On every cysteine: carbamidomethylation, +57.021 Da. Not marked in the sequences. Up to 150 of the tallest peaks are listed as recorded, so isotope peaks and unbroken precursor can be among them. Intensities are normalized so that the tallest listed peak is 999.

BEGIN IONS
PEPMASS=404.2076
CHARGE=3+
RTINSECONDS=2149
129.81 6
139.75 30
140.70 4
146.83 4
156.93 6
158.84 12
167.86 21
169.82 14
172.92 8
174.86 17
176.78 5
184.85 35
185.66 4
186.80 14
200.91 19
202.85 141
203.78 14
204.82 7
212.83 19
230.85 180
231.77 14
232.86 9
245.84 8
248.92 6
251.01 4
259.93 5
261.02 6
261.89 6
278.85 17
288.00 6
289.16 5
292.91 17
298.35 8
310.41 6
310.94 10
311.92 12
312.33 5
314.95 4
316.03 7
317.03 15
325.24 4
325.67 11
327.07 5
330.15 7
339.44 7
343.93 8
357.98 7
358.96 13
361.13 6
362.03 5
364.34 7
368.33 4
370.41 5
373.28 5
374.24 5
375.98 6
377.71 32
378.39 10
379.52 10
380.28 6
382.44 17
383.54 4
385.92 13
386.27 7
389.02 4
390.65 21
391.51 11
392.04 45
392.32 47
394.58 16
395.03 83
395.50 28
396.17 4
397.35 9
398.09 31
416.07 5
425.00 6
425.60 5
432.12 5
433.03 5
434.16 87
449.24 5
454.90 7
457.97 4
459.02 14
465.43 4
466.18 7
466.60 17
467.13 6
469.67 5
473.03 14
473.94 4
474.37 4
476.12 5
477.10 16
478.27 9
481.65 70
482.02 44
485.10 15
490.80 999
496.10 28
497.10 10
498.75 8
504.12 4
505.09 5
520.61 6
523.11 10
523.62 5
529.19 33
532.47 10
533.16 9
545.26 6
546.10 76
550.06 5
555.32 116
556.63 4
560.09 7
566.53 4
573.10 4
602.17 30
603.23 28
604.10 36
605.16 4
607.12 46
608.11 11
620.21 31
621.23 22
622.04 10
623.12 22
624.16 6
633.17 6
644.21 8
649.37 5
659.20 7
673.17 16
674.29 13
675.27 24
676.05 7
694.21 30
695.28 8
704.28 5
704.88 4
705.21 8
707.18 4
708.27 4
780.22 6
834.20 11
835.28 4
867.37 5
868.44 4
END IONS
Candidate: TELSFHSYVK
Match confidence: 0.99
Mass error: -1.7 ppm
Share of listed intensity explained: 48%
Cleavages seen: 5 of 9
Order taken from the database: F5-H6, S7-K10
Interpreted peaks:
y4: 496.10
y6 2+: 390.65
y7 2+: 434.16
y8 2+: 490.80
y9 2+: 555.32
b2: 230.85
y3-NH3: 392.32
a2: 202.85
y4 isotope: 497.10

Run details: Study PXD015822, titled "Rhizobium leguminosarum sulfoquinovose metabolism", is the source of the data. Derived from Rhizobium cf. leguminosarum. Recorded for this sample: material: whole cell lysate; treatment: sulfoquinovose. Proteins were digested with trypsin. Recorded with CID fragmentation (instrument: LTQ Orbitrap Elite). Fragment masses are of low resolution, good to about 0.5 m/z.